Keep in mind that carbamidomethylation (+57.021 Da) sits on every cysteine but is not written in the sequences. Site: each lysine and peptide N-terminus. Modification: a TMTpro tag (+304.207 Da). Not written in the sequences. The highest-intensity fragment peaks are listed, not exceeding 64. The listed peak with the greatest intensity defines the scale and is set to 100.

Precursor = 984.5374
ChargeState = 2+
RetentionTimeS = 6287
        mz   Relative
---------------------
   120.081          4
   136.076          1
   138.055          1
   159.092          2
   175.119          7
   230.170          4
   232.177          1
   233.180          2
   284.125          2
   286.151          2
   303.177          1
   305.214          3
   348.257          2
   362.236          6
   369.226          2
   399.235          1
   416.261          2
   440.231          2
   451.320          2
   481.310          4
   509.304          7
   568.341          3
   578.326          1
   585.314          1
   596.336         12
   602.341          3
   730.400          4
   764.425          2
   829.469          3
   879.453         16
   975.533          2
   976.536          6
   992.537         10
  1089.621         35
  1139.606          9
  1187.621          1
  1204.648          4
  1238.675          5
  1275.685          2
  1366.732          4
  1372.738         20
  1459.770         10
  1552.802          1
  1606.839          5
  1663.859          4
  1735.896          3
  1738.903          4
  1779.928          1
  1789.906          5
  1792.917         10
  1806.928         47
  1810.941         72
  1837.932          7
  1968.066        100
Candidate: GFSPADIFVQWLQR
Conf.: 99%
Mods: only the fixed ones
Formula: C87[13C]7H139N21[15N]2O23
Monoisotopic mass: 1967.0590 Da
Mass error: +0.6 ppm
Cleavages seen: 13 of 13
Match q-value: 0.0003
Measured neutral mass: 1967.060 Da
Order not shown by the fragments: none
Ion assignments:
| m/z | ion |
|---|---|
| 1968.066 | p |
| 1089.621 | y8 |
| 1372.738 | y11 |
| 879.453 | b6 |
| 596.336 | b3 |
| 992.537 | b7 |
| 1459.770 | y12 |
| 1139.606 | b8 |
| 509.304 | b2 |
| 175.119 | y1 |
| 362.236 | b1 |
| 976.536 | y7 |
| 1606.839 | y13 |
| 1238.675 | b9 |
| 120.081 | imm. F |
| 1366.732 | b10 |
| 481.310 | a2 |
| 730.400 | y5 |
| 1204.648 | y9 |
| 602.341 | y4 |
| 568.341 | a3 |
| 305.214 | cleaved tag |
| 829.469 | y6 |
| 159.092 | imm. W |
| 764.425 | b5 |
| 284.125 | int(PAD) |
| 975.533 | p-H2O++ |
| 286.151 | y2-NH3 |
| 1275.685 | y10 |
| 416.261 | y3 |
| 585.314 | y4-NH3 |
| 399.235 | y3-NH3 |
| 303.177 | y2 |
| 1187.621 | y9-NH3 |
| 578.326 | b3-H2O |
| 1552.802 | b11 |

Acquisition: The sample under study is from Rattus norvegicus. Sample details: material: hippocampus; time: aged (70 weeks old at start); tmt mix: ethanol gavage and water gavage rats; fraction: 2. The peptides come from proteins digested with trypsin. Run on Q Exactive HF.